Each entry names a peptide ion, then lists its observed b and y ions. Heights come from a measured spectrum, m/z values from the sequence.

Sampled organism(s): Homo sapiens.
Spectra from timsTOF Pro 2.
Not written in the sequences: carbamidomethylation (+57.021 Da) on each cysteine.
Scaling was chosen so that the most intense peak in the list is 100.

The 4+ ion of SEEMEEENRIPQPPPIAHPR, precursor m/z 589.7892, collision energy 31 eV
217.082 38.0 (b2)
272.172 31.8 (y2)
345.706 62.8 (y6^2)
346.124 31.0 (b3)
394.232 69.8 (y7^2)
409.231 25.6 (y3)
442.759 68.2 (y8^2)
477.165 23.3 (b4)
480.268 43.4 (y4)
555.314 34.1 (y10^2)
567.722 48.1 (b9^2)
593.352 31.8 (y5)
606.208 8.5 (b5)
690.405 100.0 (y6)
746.928 17.1 (y13^2)
787.457 39.5 (y7)
811.450 27.1 (y14^2)
833.872 38.0 (b14^2)
884.510 34.1 (y8)
940.492 55.8 (y16^2)
974.459 17.8 (b17^2)
978.336 17.1 (b8)
1012.569 25.6 (y9)
1109.621 7.8 (y10)
1247.521 27.9 (b10)

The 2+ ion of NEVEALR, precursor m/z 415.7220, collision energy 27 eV
244.093 8.0 (b2)
288.203 54.5 (y2)
343.161 29.5 (b3)
359.240 100.0 (y3)
488.283 73.3 (y4)
587.351 75.0 (y5)
716.394 61.9 (y6)

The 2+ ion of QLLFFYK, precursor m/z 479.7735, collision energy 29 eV
310.176 100.0 (y2)
457.245 41.3 (y3)
604.313 71.4 (y4)
717.397 77.8 (y5)
830.481 49.2 (y6)

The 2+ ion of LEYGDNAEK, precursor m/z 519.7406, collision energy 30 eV
243.134 55.9 (b2)
347.193 24.7 (y3)
406.197 8.8 (b3)
461.235 24.7 (y4)
576.262 40.6 (y5)
633.284 85.3 (y6)
796.347 100.0 (y7)
925.390 21.2 (y8)

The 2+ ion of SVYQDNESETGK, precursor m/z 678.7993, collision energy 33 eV
305.182 52.8 (y3)
350.171 44.9 (b3)
434.225 66.3 (y4)
478.230 37.1 (b4)
521.257 100.0 (y5)
650.299 11.2 (y6)
764.342 29.2 (y7)
879.369 58.4 (y8)
1007.428 41.6 (y9)
1170.491 28.1 (y10)

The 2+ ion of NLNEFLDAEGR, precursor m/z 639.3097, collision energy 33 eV
228.134 12.1 (b2)
232.140 11.1 (y2)
342.177 52.5 (b3)
361.183 30.3 (y3)
432.220 26.3 (y4)
471.220 71.7 (b4)
547.247 100.0 (y5)
618.288 24.2 (b5)
660.331 67.7 (y6)
807.400 57.6 (y7)
936.442 34.4 (y8)
1050.485 45.5 (y9)

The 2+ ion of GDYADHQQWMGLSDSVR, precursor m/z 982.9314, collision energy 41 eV
361.219 84.0 (y3)
407.156 94.0 (b4)
522.183 24.0 (b5)
563.278 44.0 (y5)
659.242 100.0 (b6)
676.362 56.0 (y6)
787.301 44.0 (b7)
864.424 48.0 (y8)
915.359 26.0 (b8)
1101.438 44.0 (b9)

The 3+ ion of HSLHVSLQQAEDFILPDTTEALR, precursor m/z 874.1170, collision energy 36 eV
338.182 38.5 (b3)
451.733 50.8 (y8^2)
451.746 54.6 (b8^2)
488.283 33.1 (y4)
508.275 23.1 (y9^2)
515.775 43.8 (b9^2)
551.294 39.2 (b10^2)
574.310 50.0 (b5)
589.330 31.5 (y5)
615.815 30.8 (b11^2)
673.328 87.7 (b12^2)
690.378 19.2 (y6)
746.863 39.2 (b13^2)
803.405 100.0 (b14^2)
805.405 19.2 (y7)
859.933 33.8 (y15^2)
859.947 45.4 (b15^2)
902.458 86.9 (y8)
902.484 67.7 (b8)
908.473 21.5 (b16^2)
1015.542 41.5 (y9)
1128.626 23.8 (y10)
1275.694 16.9 (y11)
1390.721 17.7 (y12)

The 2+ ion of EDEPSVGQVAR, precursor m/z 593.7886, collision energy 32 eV
245.077 40.7 (b2)
246.156 5.0 (y2)
345.224 40.7 (y3)
374.119 27.1 (b3)
473.283 20.1 (y4)
530.305 100.0 (y5)
558.204 33.2 (b5)
629.373 29.6 (y6)
657.273 17.6 (b6)
716.405 30.7 (y7)
813.458 60.8 (y8)
942.500 5.5 (y9)
1012.458 5.0 (b10)

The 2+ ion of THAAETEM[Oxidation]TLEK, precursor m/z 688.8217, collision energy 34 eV
239.114 100.0 (b2)
276.155 36.7 (y2)
310.151 36.7 (b3)
1067.493 70.0 (y9)
1138.530 73.3 (y10)

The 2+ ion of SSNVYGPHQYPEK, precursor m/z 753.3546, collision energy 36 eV
289.114 18.8 (b3)
373.208 65.6 (y3)
388.183 100.0 (b4)
536.271 65.6 (y4)
551.246 54.7 (b5)
664.330 64.1 (y5)
842.379 43.8 (b8)
898.442 46.9 (y7)
955.463 62.5 (y8)
970.438 34.4 (b9)
1118.526 34.4 (y9)
1217.595 32.8 (y10)

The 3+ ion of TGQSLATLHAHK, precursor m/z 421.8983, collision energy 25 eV
246.638 57.0 (y4^2)
284.172 43.8 (y2)
287.135 25.4 (b3)
353.703 58.8 (y6^2)
355.209 35.1 (y3)
374.167 19.3 (b4)
389.222 59.7 (y7^2)
445.764 69.3 (y8^2)
489.280 70.2 (y9^2)
492.268 44.7 (y4)
553.309 64.9 (y10^2)
558.288 48.2 (b6)
581.820 45.6 (y11^2)
605.352 40.4 (y5)
659.336 30.7 (b7)
706.399 100.0 (y6)
777.437 34.2 (y7)
890.521 8.8 (y8)
977.553 23.7 (y9)